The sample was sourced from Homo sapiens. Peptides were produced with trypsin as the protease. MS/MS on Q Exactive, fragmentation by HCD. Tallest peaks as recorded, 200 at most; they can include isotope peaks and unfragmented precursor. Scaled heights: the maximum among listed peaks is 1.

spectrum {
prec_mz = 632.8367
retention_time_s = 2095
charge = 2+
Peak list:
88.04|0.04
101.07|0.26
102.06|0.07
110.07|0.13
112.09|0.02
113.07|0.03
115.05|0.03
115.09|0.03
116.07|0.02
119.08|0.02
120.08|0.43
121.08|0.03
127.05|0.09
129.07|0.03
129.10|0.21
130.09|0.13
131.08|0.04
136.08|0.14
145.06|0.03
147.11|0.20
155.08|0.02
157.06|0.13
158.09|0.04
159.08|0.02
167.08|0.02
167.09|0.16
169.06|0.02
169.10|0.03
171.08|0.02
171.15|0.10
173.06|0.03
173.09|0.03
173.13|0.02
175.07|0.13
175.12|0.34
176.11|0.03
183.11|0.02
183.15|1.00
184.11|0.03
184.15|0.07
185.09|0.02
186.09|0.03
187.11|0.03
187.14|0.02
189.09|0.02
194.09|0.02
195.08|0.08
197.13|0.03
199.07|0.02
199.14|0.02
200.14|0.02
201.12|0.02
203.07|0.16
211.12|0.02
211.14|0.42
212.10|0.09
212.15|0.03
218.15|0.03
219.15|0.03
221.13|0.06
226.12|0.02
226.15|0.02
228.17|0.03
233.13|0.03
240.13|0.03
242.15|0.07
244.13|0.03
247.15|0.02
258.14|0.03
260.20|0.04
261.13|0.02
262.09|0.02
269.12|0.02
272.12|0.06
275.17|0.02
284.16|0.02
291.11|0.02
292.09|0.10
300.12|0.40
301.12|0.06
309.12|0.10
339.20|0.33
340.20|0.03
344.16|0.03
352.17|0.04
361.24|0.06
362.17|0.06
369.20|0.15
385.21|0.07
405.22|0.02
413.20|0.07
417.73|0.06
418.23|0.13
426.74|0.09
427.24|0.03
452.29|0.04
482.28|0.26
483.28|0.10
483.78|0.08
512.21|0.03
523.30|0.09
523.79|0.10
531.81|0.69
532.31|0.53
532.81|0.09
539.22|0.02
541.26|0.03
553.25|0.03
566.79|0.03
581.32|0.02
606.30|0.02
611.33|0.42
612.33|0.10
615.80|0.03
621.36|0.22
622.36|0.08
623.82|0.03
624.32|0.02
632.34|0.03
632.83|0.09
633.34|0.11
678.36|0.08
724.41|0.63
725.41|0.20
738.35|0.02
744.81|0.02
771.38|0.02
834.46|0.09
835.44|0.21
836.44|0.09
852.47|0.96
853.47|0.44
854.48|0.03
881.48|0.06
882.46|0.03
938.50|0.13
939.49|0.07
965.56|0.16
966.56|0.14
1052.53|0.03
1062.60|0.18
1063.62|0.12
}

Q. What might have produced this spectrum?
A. SDPIQLEIH(+57.02)R
Probability: 90%

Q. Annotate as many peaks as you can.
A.
175.12,y1
369.20,y2
482.28,y3
611.33,y4
724.41,y5
852.47,y6
426.74,y6^2+
483.28,y7^2+
1062.60,y8
531.81,y8^2+
203.07,b2
300.12,b3
413.20,b4
541.26,b5
158.09,y1-NH3
352.17,y2-NH3
834.46,y6-H2O
835.44,y6-NH3
417.73,y6-H2O^2+
418.23,y6-NH3^2+
523.30,y8-NH3^2+
175.07,a2
272.12,a3
385.21,a4
632.83,p^2+
183.15,int. PI-CO
211.14,int. PI
242.15,int. IQ
339.20,int. PIQ
452.29,int. PIQL
88.04,Imm-D
101.07,Imm-Q
102.06,Imm-E
110.07,Imm-H
112.09,Imm-R-NH3
184.15,int. PI-CO 13C
212.15,int. PI 13C
301.12,b3 13C
340.20,int. PIQ 13C
427.24,y6^2+ 13C
483.78,y7^2+ 13C
523.79,y8-NH3^2+ 13C
532.31,y8^2+ 13C
532.81,y8^2+ 13C2
612.33,y4 13C
633.34,p^2+ 13C
725.41,y5 13C
836.44,y6-NH3 13C
853.47,y6 13C
854.48,y6 13C2

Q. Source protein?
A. High affinity immunoglobulin gamma Fc receptor I (FCGR1A, P12314), residues 93 to 102; it is shared, with other genes numbering 1.

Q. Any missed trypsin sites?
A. It has none.